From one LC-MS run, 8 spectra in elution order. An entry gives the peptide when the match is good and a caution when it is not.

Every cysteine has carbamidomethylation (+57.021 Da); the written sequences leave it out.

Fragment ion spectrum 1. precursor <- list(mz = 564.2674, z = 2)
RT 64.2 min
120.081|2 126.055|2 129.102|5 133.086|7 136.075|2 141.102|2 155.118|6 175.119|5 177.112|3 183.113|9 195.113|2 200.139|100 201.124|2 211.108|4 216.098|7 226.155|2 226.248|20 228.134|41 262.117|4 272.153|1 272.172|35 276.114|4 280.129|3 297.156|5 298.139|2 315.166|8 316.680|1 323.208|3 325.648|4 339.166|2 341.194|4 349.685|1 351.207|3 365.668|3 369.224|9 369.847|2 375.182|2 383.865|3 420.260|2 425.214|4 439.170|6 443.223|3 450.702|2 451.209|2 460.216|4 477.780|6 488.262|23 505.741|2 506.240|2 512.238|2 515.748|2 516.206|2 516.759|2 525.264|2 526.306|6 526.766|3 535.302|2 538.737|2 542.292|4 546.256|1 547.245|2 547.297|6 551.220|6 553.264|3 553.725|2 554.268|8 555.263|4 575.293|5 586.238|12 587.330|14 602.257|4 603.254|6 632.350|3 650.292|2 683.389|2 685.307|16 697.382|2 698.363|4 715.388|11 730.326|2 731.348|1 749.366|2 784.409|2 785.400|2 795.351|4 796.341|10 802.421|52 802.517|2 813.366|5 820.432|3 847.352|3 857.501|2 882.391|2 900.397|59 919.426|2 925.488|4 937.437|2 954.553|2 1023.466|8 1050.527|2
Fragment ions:
| m/z | ion |
|---|---|
| 120.081 | F immonium |
| 175.119 | y1 |
| 183.113 | LS-H2O internal |
| 200.139 | a2 |
| 201.124 | LS internal |
| 211.108 | b2-NH3 |
| 216.098 | SQ internal |
| 228.134 | b2 |
| 272.172 | y2 |
| 297.156 | b3-H2O |
| 298.139 | b3-NH3 |
| 315.166 | b3 |
| 341.194 | y3-H3PO4 |
| 425.214 | b4-H2O |
| 439.170 | y3 |
| 443.223 | b4 |
| 450.702 | y7^2 |
| 488.262 | y4-H3PO4 |
| 525.264 | b5-NH3 |
| 542.292 | b5 |
| 555.263 | precursor-H2O^2 |
| 586.238 | y4 |
| 587.330 | y5-H3PO4 |
| 685.307 | y5 |
| 715.388 | y6-H3PO4 |
| 795.351 | y6-H2O |
| 796.341 | y6-NH3 |
| 802.421 | y7-H3PO4 |
| 813.366 | y6 |
| 882.391 | y7-H2O |
| 900.397 | y7 |
Best hit: NLSQVFS[Phospho]PR
Reliability: almost certain
Other candidates: n/a
Precursor error: +2.7 ppm

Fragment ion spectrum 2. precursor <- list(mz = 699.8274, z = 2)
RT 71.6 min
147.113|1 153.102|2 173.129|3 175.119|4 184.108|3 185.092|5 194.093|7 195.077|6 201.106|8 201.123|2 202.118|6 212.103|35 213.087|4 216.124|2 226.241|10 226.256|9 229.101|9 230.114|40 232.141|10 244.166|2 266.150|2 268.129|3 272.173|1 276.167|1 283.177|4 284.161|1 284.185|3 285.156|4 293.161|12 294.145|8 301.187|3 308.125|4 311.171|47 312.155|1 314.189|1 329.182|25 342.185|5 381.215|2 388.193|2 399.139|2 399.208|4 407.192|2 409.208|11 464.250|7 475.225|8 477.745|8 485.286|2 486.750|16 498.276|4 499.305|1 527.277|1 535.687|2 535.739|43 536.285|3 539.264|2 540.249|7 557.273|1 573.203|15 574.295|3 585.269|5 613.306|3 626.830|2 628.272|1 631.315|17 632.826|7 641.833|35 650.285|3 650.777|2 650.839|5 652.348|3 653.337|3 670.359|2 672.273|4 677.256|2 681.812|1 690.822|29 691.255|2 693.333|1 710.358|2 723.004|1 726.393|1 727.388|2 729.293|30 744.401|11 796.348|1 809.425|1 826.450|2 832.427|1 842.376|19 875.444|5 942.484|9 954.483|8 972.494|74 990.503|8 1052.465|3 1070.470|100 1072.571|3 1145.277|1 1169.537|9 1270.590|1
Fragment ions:
| m/z | ion |
|---|---|
| 173.129 | TV-CO internal |
| 175.119 | y1 |
| 201.106 | PM-CO internal |
| 201.123 | TV internal |
| 202.118 | a2 |
| 212.103 | b2-H2O |
| 213.087 | b2-NH3 |
| 229.101 | PM internal |
| 230.114 | b2 |
| 232.141 | y2 |
| 301.187 | a3 |
| 311.171 | b3-H2O |
| 312.155 | b3-NH3 |
| 329.182 | b3 |
| 342.185 | PML internal |
| 388.193 | y4-H3PO4 |
| 399.139 | y3 |
| 399.208 | PMLG internal |
| 409.208 | b4-NH3 |
| 475.225 | y5-H3PO4 |
| 486.750 | y10-H3PO4^2 |
| 498.276 | PMLGV internal |
| 535.739 | y10^2 |
| 536.285 | y11-H3PO4^2 |
| 539.264 | b5-H2O |
| 540.249 | b5-NH3 |
| 557.273 | b5 |
| 573.203 | y5 |
| 574.295 | y6-H3PO4 |
| 585.269 | y11^2 |
| 631.315 | y7-H3PO4 |
| 650.839 | precursor-H3PO4^2 |
| 652.348 | b6-H2O |
| 653.337 | b6-NH3 |
| 670.359 | b6 |
| 672.273 | y6 |
| 690.822 | precursor-H2O^2 |
| 710.358 | b7-NH3 |
| 729.293 | y7 |
| 744.401 | y8-H3PO4 |
| 809.425 | b8-NH3 |
| 826.450 | b8 |
| 842.376 | y8 |
| 875.444 | y9-H3PO4 |
| 972.494 | y10-H3PO4 |
| 1052.465 | y10-H2O |
| 1070.470 | y10 |
| 1169.537 | y11 |
| 1270.590 | y12 |
Best hit: QTVPMLGVSSS[Phospho]GR
Reliability: highly likely
Other candidates: QTVPMLGVSS[Phospho]SGR (less likely)
Precursor error: +2.0 ppm

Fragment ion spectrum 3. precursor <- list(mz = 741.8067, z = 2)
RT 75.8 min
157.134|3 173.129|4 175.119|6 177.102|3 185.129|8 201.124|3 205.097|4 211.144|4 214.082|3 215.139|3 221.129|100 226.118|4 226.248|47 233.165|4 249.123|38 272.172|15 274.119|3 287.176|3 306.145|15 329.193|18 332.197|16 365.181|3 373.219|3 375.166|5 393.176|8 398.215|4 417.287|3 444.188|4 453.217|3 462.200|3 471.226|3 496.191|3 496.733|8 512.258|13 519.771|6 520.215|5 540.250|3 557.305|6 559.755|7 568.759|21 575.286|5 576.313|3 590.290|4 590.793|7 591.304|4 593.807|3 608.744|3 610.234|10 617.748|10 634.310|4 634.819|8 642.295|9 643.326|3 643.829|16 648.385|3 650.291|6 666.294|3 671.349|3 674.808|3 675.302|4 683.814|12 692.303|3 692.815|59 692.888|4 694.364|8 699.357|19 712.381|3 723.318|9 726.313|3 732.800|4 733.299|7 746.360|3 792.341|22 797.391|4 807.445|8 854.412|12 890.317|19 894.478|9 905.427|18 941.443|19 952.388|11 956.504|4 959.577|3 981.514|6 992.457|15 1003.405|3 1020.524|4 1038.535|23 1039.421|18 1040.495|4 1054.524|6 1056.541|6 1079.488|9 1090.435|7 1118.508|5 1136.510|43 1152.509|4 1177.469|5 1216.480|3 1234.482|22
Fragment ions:
| m/z | ion |
|---|---|
| 173.129 | SL-CO internal |
| 175.119 | y1 |
| 177.102 | FG-CO internal |
| 201.124 | SL internal |
| 205.097 | FG internal |
| 221.129 | a2 |
| 249.123 | b2 |
| 272.172 | y2 |
| 306.145 | b3 |
| 329.193 | y3 |
| 365.181 | a4 |
| 375.166 | b4-H2O |
| 393.176 | b4 |
| 398.215 | y4-H3PO4 |
| 453.217 | y8-H3PO4^2 |
| 462.200 | b5-H2O |
| 496.191 | y4 |
| 496.733 | y9-H3PO4^2 |
| 512.258 | y5-H3PO4 |
| 540.250 | y10-H3PO4^2 |
| 568.759 | y11-H3PO4^2 |
| 575.286 | b6-H2O |
| 608.744 | y11-H2O^2 |
| 610.234 | y5 |
| 617.748 | y11^2 |
| 642.295 | y12-H3PO4^2 |
| 692.815 | precursor-H3PO4^2 |
| 723.318 | y6 |
| 732.800 | precursor-H2O^2 |
| 733.299 | precursor-NH3^2 |
| 792.341 | y7-H3PO4 |
| 890.317 | y7 |
| 905.427 | y8-H3PO4 |
| 992.457 | y9-H3PO4 |
| 1003.405 | y8 |
| 1079.488 | y10-H3PO4 |
| 1090.435 | y9 |
| 1136.510 | y11-H3PO4 |
| 1177.469 | y10 |
| 1216.480 | y11-H2O |
| 1234.482 | y11 |
Best hit: TFGSSLS[Phospho]LNS[Phospho]GPR
Reliability: almost certain
Other candidates: n/a
Precursor error: +2.4 ppm

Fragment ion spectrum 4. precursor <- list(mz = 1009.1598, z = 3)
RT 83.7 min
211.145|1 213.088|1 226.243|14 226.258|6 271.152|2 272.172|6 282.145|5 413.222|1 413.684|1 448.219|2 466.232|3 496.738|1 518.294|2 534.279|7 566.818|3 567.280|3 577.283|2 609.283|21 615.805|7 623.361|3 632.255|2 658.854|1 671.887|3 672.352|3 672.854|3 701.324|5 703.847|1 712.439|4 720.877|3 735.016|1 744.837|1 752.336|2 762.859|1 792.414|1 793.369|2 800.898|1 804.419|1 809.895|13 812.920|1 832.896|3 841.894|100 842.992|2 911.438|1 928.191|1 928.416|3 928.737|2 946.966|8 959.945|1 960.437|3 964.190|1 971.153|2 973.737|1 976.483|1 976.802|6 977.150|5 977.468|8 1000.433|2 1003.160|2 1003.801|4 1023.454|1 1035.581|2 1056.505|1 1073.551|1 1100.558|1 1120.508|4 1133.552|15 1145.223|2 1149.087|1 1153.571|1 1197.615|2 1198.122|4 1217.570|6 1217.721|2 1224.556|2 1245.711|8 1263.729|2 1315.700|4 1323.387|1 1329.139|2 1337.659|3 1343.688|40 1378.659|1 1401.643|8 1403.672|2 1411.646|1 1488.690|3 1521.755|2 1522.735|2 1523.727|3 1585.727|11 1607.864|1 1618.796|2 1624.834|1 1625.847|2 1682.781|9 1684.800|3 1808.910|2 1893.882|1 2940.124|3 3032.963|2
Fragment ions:
| m/z | ion |
|---|---|
| 211.145 | PL internal |
| 271.152 | b2 |
| 282.145 | PPS internal |
| 413.222 | b8-H3PO4^2 |
| 413.684 | b7^2 |
| 466.232 | PPSPS internal |
| 518.294 | b10-H3PO4^2 |
| 534.279 | b5-H3PO4 |
| 566.818 | b11-H3PO4^2 |
| 567.280 | b10^2 |
| 577.283 | y11-CH4SO^2 |
| 609.283 | y11^2 |
| 615.805 | b11^2 |
| 623.361 | b12-H3PO4^2 |
| 632.255 | b5 |
| 671.887 | b13-H3PO4^2 |
| 672.352 | b12^2 |
| 672.854 | b12^2 13C |
| 701.324 | y13^2 |
| 720.877 | b13^2 |
| 744.837 | y14^2 |
| 793.369 | y15^2 |
| 809.895 | y16-CH4SO^2 |
| 812.920 | b15^2 |
| 832.896 | y16-H2O^2 |
| 841.894 | y16^2 |
| 946.966 | y18^2 |
| 1003.160 | precursor-H2O^3 |
| 1023.454 | y9 |
| 1035.581 | b10-H3PO4 |
| 1056.505 | y10-CH4SO |
| 1100.558 | y21^2 |
| 1120.508 | y10 |
| 1133.552 | b10 |
| 1149.087 | y22^2 |
| 1197.615 | y23^2 |
| 1198.122 | y23^2 13C |
| 1217.570 | y11 |
| 1245.711 | b12-H3PO4 |
| 1315.700 | a12 |
| 1343.688 | b12 |
| 1401.643 | y13 |
| 1488.690 | y14 |
| 1585.727 | y15 |
| 1624.834 | b15 |
| 1625.847 | b15 13C |
| 1682.781 | y16 |
| 1808.910 | b17 |
Best hit: NRPPS[Phospho]PPPPLPLPPSPSPPPSQQM[Oxidation]SSSR
Reliability: almost certain
Other candidates: n/a
Precursor error: +1.6 ppm

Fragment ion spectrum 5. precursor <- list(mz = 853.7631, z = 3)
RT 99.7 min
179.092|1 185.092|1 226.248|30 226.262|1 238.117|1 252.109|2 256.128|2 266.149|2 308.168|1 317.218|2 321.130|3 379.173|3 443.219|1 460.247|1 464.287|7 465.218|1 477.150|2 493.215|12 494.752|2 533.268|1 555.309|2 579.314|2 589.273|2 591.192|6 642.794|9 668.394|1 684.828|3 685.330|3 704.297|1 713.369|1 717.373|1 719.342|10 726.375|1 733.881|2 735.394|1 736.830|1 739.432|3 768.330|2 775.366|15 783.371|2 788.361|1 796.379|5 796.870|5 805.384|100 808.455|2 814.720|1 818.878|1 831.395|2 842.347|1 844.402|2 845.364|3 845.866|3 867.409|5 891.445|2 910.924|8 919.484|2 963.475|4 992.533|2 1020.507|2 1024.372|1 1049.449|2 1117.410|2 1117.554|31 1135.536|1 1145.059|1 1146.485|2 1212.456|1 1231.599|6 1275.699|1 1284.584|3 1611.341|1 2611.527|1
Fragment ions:
| m/z | ion |
|---|---|
| 266.149 | b3-H2O |
| 460.247 | y9^2 |
| 494.752 | y10-H3PO4^2 |
| 555.309 | b6 |
| 642.794 | y12^2 |
| 668.394 | b7 |
| 726.375 | y15-H3PO4^2 |
| 735.394 | y7 |
| 739.432 | b8 |
| 775.366 | y15^2 |
| 808.455 | b9-H2O |
| 818.878 | y16^2 |
| 867.409 | y17^2 |
| 910.924 | y18^2 |
| 919.484 | y9 |
| 992.533 | b11-H2O |
| 1275.699 | b14 |
| 1284.584 | y12 |
Best hit: VSPASILASPSPPAPTS[Phospho]PSSSSISVR
Reliability: highly likely
Other candidates: n/a
Precursor error: +1.8 ppm

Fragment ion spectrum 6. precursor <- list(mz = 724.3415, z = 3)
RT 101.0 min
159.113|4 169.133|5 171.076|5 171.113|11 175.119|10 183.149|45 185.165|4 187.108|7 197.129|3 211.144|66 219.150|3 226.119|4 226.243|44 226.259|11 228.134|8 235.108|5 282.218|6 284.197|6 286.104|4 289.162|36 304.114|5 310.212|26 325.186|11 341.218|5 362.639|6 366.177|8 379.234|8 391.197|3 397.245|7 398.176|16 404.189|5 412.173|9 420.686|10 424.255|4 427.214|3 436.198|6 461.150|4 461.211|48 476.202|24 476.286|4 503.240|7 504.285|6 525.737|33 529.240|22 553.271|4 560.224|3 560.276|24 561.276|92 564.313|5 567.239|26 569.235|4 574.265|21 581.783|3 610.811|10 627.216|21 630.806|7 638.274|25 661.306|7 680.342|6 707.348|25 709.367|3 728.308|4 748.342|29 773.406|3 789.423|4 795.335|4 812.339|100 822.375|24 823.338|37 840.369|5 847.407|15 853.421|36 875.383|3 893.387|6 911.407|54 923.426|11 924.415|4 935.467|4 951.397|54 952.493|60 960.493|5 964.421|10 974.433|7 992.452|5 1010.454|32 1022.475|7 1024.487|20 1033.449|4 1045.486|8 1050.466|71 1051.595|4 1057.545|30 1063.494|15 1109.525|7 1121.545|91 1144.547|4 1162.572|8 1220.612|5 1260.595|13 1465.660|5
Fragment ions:
| m/z | ion |
|---|---|
| 159.113 | VS-CO internal |
| 169.133 | PV-CO internal |
| 175.119 | y1 |
| 183.149 | PL-CO internal |
| 187.108 | VS internal |
| 197.129 | PV internal |
| 211.144 | PL internal |
| 226.119 | PQ internal |
| 228.134 | VQ internal |
| 289.162 | y2 |
| 310.212 | VPL internal |
| 325.186 | PVQ internal |
| 397.245 | PLVS internal |
| 424.255 | PVQV internal |
| 436.198 | y3 |
| 503.240 | y4-CH4SO |
| 529.240 | b5-H3PO4 |
| 561.276 | y10^2 |
| 567.239 | y4 |
| 610.811 | y11^2 |
| 627.216 | b5 |
| 638.274 | y5 |
| 661.306 | y6-CH4SO |
| 748.342 | y7-CH4SO |
| 812.339 | y7 |
| 823.338 | b7 |
| 847.407 | y8-CH4SO |
| 853.421 | b8-H3PO4 |
| 911.407 | y8 |
| 951.397 | b8 |
| 952.493 | b9-H3PO4 |
| 960.493 | y9-CH4SO |
| 1022.475 | a9 |
| 1024.487 | y9 |
| 1050.466 | b9 |
| 1057.545 | y10-CH4SO |
| 1121.545 | y10 |
| 1220.612 | y11 |
| 1260.595 | b11 |
Best hit: YPQS[Phospho]APVQVPLVSSAMM[Oxidation]NR
Reliability: highly likely
Other candidates: Y[Phospho]PQSAPVQVPLVSSAMM[Oxidation]NR (less likely)
Precursor error: +3.4 ppm
Likely co-fragmented peptide: GILGYTEDDVVSTDFVGDNR [z=3] - b2 171.113, b3 284.197, b4 341.218, y3 404.189, y4 461.211, b5 504.285, y5 560.276, y6 707.348, y7 822.375, y8 923.426, b9 964.421, y9 1010.454, b10 1063.494, y10 1109.525, b14 1465.660

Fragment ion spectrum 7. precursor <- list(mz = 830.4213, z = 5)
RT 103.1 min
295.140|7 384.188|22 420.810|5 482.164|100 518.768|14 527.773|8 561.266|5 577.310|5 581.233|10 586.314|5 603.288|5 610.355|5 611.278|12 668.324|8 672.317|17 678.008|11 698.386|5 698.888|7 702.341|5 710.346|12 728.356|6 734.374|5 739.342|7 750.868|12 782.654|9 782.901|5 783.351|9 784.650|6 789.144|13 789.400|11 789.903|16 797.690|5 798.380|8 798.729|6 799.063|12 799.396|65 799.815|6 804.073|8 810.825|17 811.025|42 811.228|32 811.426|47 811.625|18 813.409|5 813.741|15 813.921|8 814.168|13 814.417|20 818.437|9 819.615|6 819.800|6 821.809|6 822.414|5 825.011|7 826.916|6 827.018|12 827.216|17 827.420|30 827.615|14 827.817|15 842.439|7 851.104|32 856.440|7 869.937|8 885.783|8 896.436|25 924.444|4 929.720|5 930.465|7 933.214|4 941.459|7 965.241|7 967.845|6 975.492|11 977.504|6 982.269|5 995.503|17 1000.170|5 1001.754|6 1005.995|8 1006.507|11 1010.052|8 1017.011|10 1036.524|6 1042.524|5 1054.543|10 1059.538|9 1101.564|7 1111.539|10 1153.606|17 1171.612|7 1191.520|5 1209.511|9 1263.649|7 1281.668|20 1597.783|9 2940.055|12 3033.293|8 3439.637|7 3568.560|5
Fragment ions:
| m/z | ion |
|---|---|
| 561.266 | b5 |
| 603.288 | PPPSSH internal |
| 610.355 | PKPISS internal |
| 668.324 | y6 |
| 678.008 | y19^3 |
| 698.386 | b14-H3PO4^2 |
| 698.888 | b14-H3PO4^2 13C |
| 702.341 | y13^2 |
| 750.868 | y14^2 |
| 783.351 | y7 |
| 799.396 | y15^2 |
| 810.825 | precursor-H3PO4^5 |
| 811.025 | precursor-H3PO4^5 13C |
| 811.228 | precursor-H3PO4^5 13C2 |
| 811.426 | precursor-H3PO4^5 13C3 |
| 813.409 | b24^3 |
| 813.741 | b24^3 13C |
| 827.018 | precursor-NH3^5 |
| 827.216 | precursor-NH3^5 13C |
| 827.420 | precursor-NH3^5 13C2 |
| 827.615 | precursor-NH3^5 13C3 |
| 851.104 | b25^3 |
| 885.783 | y26^3 |
| 896.436 | y8 |
| 930.465 | b18-H2O^2 |
| 995.503 | y9 |
| 1010.052 | b21-H3PO4^2 |
| 1597.783 | y15 |
Best hit: KYGPDGT[Phospho]VVALSPKPISSAPAPSHLPPPSSHVIDFSASEK
Reliability: about even
Other candidates: KYGPDGTVVALS[Phospho]PKPISSAPAPSHLPPPSSHVIDFSASEK (about even)

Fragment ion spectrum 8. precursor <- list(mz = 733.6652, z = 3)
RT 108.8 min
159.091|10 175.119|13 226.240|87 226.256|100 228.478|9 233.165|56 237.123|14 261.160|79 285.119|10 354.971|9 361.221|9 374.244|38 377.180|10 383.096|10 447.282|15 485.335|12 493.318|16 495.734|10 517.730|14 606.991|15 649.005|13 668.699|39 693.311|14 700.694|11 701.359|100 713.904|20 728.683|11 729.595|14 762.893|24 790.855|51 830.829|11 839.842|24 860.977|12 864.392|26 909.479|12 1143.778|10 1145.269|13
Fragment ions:
| m/z | ion |
|---|---|
| 175.119 | y1 |
| 233.165 | a2 |
| 261.160 | b2 |
| 374.244 | b3 |
| 377.180 | y3 |
| 383.096 | SQS[Phospho] internal |
| 517.730 | y10-H3PO4^2 |
| 693.311 | y6 |
| 790.855 | y16-H3PO4^2 |
| 830.829 | y16-H2O^2 |
| 839.842 | y16^2 |
| 864.392 | y17-H3PO4^2 |
Best hit: LFLFPASSGFGSQS[Phospho]STQSDR
Reliability: about even
Other candidates: LFLFPASSGFGS[Phospho]QSSTQSDR (less likely); LFLFPASSGFGSQSS[Phospho]TQSDR (less likely)

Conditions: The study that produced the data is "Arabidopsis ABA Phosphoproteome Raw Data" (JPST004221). The sample was prepared from Arabidopsis thaliana. Sample conditions: strain: Col-0; genotype: wild type; material: root; treatment: abscisic acid (ABA); dose: 50 µM; time: 0 min; extract: phosphopeptide enrichment (HAMMOC). The protease used was trypsin. Fragmentation was carried out by HCD, with Q Exactive as the instrument.